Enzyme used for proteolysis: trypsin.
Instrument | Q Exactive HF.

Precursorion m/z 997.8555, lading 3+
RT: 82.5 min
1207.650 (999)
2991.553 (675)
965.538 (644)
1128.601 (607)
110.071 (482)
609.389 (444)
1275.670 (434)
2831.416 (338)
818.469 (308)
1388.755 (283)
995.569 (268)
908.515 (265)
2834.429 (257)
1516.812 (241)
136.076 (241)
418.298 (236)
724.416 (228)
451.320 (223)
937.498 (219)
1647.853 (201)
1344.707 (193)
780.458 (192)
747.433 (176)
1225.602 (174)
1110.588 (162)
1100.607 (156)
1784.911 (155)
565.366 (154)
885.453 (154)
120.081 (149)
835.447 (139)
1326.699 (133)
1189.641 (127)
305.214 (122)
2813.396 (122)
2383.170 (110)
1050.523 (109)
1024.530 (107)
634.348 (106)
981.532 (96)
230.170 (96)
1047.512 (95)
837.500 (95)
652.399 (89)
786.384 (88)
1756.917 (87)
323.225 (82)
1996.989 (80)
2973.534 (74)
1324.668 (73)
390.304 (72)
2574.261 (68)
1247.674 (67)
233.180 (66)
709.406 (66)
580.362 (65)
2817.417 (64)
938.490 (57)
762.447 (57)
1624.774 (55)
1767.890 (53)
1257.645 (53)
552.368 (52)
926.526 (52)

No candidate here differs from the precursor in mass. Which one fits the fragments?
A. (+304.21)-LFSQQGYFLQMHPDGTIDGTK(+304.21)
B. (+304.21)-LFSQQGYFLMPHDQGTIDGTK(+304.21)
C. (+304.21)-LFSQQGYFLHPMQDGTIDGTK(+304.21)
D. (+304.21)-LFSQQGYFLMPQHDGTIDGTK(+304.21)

A. b and y ions that find a matching peak: 24 for A, 18 for B, 19 for C and 20 for D.

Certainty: 0.99
Peak annotations:
  110.07 immonium H
  120.08 immonium F
  136.08 immonium Y
  305.21 whole tag
  390.30 a1
  418.30 b1
  451.32 y1
  552.37 y2
  565.37 b2
  609.39 y3
  652.40 b3
  724.42 y4
  762.45 b4-H2O
  780.46 b4
  837.50 y5
  908.52 b5
  965.54 b6
  995.57 y7
  1100.61 a7
  1110.59 y8
  1128.60 b7
  1189.64 y9-H2O
  1207.65 y9
  1247.67 a8
  1275.67 b8
  1326.70 y10-H2O
  1344.71 y10
  1388.76 b9
  1516.81 b10
  1647.85 b11
  1756.92 a12
  1767.89 b12-NH3
  1784.91 b12
  1996.99 b14
  2383.17 b18
  2574.26 y20
  2991.55 p
Probable co-eluting peptide: (+304.21)-TNNIAYEDVVGGEDWSPMEEK(+304.21), 3+, precursor 997.82. Ions: y2 580.36, b3 634.35, y3 709.41, b4 747.43, b5 818.47, y5 937.50, b6 981.53, y6 1024.53, b8 1225.60, b9 1324.67